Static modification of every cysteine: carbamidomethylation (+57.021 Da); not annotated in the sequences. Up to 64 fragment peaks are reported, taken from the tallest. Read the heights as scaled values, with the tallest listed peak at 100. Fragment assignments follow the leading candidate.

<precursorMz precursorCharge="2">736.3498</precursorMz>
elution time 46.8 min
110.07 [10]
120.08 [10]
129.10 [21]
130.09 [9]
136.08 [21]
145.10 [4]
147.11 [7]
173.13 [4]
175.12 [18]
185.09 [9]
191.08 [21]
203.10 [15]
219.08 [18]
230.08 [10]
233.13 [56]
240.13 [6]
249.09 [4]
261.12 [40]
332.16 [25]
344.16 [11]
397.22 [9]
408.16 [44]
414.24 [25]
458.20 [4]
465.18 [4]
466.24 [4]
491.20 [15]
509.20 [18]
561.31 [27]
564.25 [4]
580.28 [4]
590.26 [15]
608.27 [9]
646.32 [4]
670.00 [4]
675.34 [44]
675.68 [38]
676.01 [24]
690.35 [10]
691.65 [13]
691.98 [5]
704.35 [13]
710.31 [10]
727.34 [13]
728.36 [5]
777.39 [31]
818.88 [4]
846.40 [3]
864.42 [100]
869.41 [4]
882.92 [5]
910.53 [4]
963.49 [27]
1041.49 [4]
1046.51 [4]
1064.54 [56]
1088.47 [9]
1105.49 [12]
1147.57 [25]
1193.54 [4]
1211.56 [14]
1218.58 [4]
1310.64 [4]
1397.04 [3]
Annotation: 175.12 y1, 414.24 y4, 561.31 y5, 690.35 y6, 777.39 y7, 864.42 y8, 963.49 y9, 1064.54 y10, 1211.56 y11, 261.12 b2, 408.16 b3, 509.20 b4, 608.27 b5, 397.22 y4-NH3, 846.40 y8-H2O, 1046.51 y10-H2O, 1147.57 y11-CH4SO, 1310.64 y12-CH4SO, 344.16 b3-CH4SO, 491.20 b4-H2O, 590.26 b5-H2O, 233.13 a2, 580.28 a5, 704.35 p-CH4SO(2+), 727.34 p-H2O(2+), 240.13 internal PAA, 249.09 internal M(ox)T, 120.08 imm F, 136.08 imm Y
Interpretation: PYM(ox)TVSSEFPAAR
Reliability: 0.99
Modifications: oxidation on M3
Calculated monoisotopic mass: 1470.6813 Da
Precursor error: +2.5 ppm
Backbone bonds with an ion: 9 of 12
Source protein: BCL-6 corepressor (BCOR, Q6W2J9)
Residues whose order the peaks leave open: P1-Y2, P10-A12

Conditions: The sample under study is from Homo sapiens. Sample details: method: label-free. The protease here was trypsin. Fragmentation was done with HCD.